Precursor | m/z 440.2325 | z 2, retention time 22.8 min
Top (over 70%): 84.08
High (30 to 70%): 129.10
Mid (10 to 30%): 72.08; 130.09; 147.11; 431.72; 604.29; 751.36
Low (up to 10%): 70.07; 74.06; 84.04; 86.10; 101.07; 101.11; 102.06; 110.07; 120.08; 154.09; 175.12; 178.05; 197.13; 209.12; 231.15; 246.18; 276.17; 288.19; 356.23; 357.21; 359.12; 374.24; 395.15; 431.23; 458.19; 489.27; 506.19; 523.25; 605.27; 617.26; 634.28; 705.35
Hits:
#1 KFDDQVK	99%
Formula: C39H62N10O13
Protein match: 4-hydroxy-3-methylbut-2-en-1-yl diphosphate synthase (flavodoxin) (ispG, A0A9R0U7D7)
Residues: 129-135
Species: Amycolatopsis mediterranei
Order not fixed by the main ion series: none
Fragment matches:
immonium V	72.08
immonium Q-NH3	84.04
immonium K-NH3	84.08
immonium Q	101.07
a1+	101.11
immonium F	120.08
y1-H2O+	129.10
y1-NH3+	130.09
y1+	147.11
y2+	246.18
b2+	276.17
y3-H2O+	356.23
y3-NH3+	357.21
internal-DDQ	359.12
y3+	374.24
precursor-NH3++	431.72
internal-DDQV	458.19
y4+	489.27
internal-FDDQ	506.19
y5+	604.29
b5-NH3+	617.26
b5+	634.28
y6+	751.36

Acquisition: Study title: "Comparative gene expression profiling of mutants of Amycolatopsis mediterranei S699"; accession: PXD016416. Biological source: Amycolatopsis mediterranei S699. Conditions of this sample: material: cells. Proteolysis: trypsin. Which instrument? Q Exactive.